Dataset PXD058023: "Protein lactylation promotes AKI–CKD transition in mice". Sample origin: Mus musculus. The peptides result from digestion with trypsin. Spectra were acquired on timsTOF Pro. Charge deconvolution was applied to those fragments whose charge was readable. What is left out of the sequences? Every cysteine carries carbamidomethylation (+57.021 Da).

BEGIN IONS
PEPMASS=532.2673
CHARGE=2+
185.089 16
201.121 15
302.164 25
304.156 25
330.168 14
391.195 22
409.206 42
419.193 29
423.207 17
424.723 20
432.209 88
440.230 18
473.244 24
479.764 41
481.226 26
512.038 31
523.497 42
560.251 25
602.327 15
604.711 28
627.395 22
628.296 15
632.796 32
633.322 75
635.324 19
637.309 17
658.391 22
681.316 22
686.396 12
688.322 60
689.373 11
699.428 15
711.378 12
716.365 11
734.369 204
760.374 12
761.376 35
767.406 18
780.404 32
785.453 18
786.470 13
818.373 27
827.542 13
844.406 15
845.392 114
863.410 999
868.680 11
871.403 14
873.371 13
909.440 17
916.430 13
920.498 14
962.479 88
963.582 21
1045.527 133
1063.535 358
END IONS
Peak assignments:
863.41	y6
734.37	y5
845.39	y6-H2O
962.48	y7
432.21	y6 2+
633.32	y4
419.19	y3
423.21	y6-H2O 2+
201.12	b2
871.40	b7-H2O
330.17	b3
760.37	b6
716.37	y5-H2O
Peptide matches:
* TVETK(hib)DER 0.90
PTMs: hydroxyisobutyrylation on K5
Formula: C43H74N12O19
Bonds covered: 6 of 7
Protein match: Bridging integrator 2 (Bin2, D3Z6Q9)
Residues: 35-42
Organism: Mus musculus
Neutral mass: 1062.520 Da
Order taken from the database: E7-R8